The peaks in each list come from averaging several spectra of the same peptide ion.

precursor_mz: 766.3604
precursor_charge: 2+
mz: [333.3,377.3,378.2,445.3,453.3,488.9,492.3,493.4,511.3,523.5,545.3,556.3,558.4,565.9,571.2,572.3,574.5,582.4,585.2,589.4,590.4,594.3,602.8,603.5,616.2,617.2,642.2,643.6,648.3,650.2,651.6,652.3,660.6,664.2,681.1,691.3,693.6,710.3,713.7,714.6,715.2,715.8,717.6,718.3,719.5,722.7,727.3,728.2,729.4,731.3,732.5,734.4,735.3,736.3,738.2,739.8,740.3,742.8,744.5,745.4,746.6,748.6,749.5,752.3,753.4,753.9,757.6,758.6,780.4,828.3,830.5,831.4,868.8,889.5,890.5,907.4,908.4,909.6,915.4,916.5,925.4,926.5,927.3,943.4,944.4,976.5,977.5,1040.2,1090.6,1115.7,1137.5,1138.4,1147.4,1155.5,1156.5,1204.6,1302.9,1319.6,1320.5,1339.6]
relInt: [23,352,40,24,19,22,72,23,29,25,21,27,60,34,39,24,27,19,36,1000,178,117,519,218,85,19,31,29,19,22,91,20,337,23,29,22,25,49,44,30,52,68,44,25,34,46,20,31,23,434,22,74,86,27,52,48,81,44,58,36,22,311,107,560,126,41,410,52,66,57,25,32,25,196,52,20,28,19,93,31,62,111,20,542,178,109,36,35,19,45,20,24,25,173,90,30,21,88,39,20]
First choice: IVDGGNSHYPDTTR - firm, 99%
Modifications: none
Molecular formula: C64H98N20O24
Monoisotopic mass: 1530.7063 Da
Matched intensity: 64%
From protein: 6-phosphogluconate dehydrogenase, decarboxylating (SPBC660.16, P78812)
Taxon: Schizosaccharomyces pombe
Stretches of unproven order: I1-V2, G4-N6, T12-R14
Peaks accounted for: 377.3 y_3; 378.2 y_3 isotope; 445.3 y_7++; 492.3 y_4; 493.4 y_4 isotope; 556.3 b_6; 589.4 y_5; 590.4 y_5 isotope; 602.8 y_11++; 651.6 y_12-H2O++; 660.6 y_12++; 734.4 y_6-H2O; 735.3 y_6-NH3; 736.3 y_6-NH3 isotope; 752.3 y_6; 753.4 y_6 isotope; 757.6 precursor-H2O++; 780.4 b_8; 889.5 y_7; 890.5 y_7 isotope; 915.4 a_9; 925.4 b_9-H2O; 926.5 b_9-NH3; 943.4 b_9; 944.4 b_9 isotope; 976.5 y_8; 977.5 y_8 isotope; 1137.5 b_11-H2O; 1155.5 b_11; 1156.5 b_11 isotope; 1204.6 y_11; 1319.6 y_12; 1320.5 y_12 isotope; 1339.6 b_13-H2O

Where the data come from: The material is from Schizosaccharomyces pombe. Fragmented using CID. Fragments were measured at unit resolution, so match them within 0.5 m/z.